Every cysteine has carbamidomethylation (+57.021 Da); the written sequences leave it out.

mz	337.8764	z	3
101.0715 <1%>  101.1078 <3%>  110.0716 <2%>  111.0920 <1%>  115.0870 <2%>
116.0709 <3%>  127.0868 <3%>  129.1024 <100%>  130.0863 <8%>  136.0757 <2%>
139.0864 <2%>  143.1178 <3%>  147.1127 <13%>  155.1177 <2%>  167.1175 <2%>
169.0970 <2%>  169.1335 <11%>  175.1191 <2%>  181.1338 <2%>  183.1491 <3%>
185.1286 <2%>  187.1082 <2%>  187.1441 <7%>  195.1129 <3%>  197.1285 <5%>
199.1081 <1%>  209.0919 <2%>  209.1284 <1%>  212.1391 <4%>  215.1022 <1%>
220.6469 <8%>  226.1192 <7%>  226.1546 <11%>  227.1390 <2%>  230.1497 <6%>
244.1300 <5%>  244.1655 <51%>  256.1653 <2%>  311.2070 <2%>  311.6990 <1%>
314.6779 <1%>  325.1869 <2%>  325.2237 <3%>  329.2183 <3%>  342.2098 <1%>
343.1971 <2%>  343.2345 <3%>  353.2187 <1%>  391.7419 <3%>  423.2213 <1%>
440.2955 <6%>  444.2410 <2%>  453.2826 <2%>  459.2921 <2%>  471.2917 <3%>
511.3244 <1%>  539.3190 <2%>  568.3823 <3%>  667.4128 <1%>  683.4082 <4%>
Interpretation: TIKPTINPK - likely; else TKIPTINPK - unlikely
The peaks leave doubt about the order of one residue pair.
Neutral mass: 1010.607 Da
Annotation under the best match: y1 (147.1127) | y2 (244.1655) | y4 (471.2917) | b3 (343.2345) | b4++ (220.6469) | y1-H2O (129.1024) | y1-NH3 (130.0863) | y2-H2O (226.1546) | y2-NH3 (227.1390) | y4-H2O (453.2826) | b2-H2O (197.1285) | b3-H2O (325.2237) | a2 (187.1441) | internal INP (325.1869) | K immonium (101.1078)

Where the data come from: Enzyme: trypsin. Precursors were fragmented using HCD; instrument: Q Exactive HF.